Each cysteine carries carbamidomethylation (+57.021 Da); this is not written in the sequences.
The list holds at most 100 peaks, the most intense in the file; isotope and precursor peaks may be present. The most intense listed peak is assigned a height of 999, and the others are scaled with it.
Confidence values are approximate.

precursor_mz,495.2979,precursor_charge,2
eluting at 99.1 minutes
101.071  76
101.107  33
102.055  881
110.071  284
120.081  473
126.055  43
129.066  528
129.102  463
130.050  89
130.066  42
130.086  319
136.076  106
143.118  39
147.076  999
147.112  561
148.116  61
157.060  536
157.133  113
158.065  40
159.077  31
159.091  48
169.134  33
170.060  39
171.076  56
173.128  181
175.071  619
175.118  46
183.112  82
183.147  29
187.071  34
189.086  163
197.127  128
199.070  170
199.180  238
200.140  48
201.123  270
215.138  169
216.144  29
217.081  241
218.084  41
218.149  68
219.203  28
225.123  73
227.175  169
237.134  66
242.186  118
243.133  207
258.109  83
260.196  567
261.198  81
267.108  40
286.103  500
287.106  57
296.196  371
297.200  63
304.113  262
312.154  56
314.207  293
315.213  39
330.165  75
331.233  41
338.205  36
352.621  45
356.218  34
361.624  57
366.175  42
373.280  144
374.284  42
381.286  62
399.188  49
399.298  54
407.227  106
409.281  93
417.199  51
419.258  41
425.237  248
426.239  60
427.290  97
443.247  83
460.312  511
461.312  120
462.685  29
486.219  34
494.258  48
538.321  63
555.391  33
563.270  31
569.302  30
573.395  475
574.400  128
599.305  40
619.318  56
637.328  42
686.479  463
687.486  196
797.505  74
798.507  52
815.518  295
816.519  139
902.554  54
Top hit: SSELLSILK (prob. 0.99)
Mods: none
Calculated mass: 988.5805 Da
Error: +0.8 ppm
Explained intensity: 76%
Bonds covered: 8 of 8
Measured neutral mass: 988.581 Da
Residues the ladder does not order: none
Peak identities:
101.107: imm. K
102.055: imm. E
129.102: y1-H2O
130.086: y1-NH3
147.076: a2
147.112: y1
148.116: y1 M+1
157.060: b2-H2O
158.065: b2-H2O M+1
173.128: internal LS-CO
175.071: b2
183.112: internal LS-H2O
189.086: internal SE-CO
199.070: internal SE-H2O
199.180: internal LL-CO
201.123: internal LS
215.138: internal EL-CO
216.144: internal EL-CO M+1
217.081: internal SE
218.084: internal SE M+1
225.123: internal EL-H2O
227.175: internal LL
242.186: y2-H2O
243.133: internal EL
260.196: y2
261.198: y2 M+1
286.103: b3-H2O
287.106: b3-H2O M+1
296.196: internal LLS-H2O
297.200: internal LLS-H2O M+1
304.113: b3
312.154: internal SEL-H2O
314.207: internal LLS
315.213: internal LLS M+1
330.165: internal SEL
338.205: internal ELL-H2O
356.218: internal ELL
373.280: y3
374.284: y3 M+1
399.188: b4-H2O
417.199: b4
427.290: internal LLSI
443.247: internal SELL
460.312: y4
461.312: y4 M+1
555.391: y5-H2O
573.395: y5
574.400: y5 M+1
599.305: b6-H2O
686.479: y6
687.486: y6 M+1
797.505: y7-H2O
798.507: y7-H2O M+1
815.518: y7
816.519: y7 M+1
902.554: y8

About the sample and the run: Protein cleavage by trypsin. The fragmentation method was HCD, and the measurements were made on Q Exactive.